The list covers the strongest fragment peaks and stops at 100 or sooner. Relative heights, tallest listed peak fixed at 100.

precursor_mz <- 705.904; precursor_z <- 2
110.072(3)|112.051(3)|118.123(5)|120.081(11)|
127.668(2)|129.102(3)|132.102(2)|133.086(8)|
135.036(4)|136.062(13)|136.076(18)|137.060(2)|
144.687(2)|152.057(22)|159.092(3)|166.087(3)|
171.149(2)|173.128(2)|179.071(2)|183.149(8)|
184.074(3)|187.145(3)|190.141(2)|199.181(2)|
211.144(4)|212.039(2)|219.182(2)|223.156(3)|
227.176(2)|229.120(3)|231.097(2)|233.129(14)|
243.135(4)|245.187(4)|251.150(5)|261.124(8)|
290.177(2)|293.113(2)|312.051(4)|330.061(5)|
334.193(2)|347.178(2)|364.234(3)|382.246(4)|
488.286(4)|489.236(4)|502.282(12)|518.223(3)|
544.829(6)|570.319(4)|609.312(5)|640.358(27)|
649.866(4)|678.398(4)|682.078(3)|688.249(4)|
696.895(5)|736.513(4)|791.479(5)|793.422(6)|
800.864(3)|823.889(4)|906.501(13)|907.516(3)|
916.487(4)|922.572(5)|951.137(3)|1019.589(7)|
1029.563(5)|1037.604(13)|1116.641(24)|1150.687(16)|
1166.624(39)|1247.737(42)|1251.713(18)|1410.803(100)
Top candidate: YPLDGEKILHIL
Confidence: 0.99
Mods: none
Elemental formula: C67H107N15O18
Calculated mass: 1409.7919 Da
Backbone bonds with an ion: 9 of 11
Protein match: Actin-related protein 10 (ACTR10, Q9NZ32)
Protein positions: 248-259
Species: Homo sapiens
Precursor neutral mass: 1409.793 Da
Order not fixed by the main ion series: G5-E6, K7-I8
Peak annotations: imm. H at 110.072; y1 at 132.102; imm. Y at 136.076; y2-H2O at 227.176; a2 at 233.129; y2 at 245.187; b2 at 261.124; y3-H2O at 364.234; y3 at 382.246; b4 at 489.236; b11^2 at 640.358; precursor-H2O^2 at 696.895; y6 at 736.513; b8 at 916.487; y8 at 922.572; y9-H2O at 1019.589; b9 at 1029.563; y9 at 1037.604; y10 at 1150.687; b10 at 1166.624; y11 at 1247.737; precursor at 1410.803

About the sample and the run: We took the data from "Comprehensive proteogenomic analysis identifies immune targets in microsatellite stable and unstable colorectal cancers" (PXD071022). The sample derives from Homo sapiens. Experimental condition: material: primary tumor tissue (rectum); clinical group: rectum adenocarcinoma; extract: HLA class I peptides (W6/32 immunoprecipitation). No protease was added before measurement. The instrument in this experiment was Orbitrap Ascend.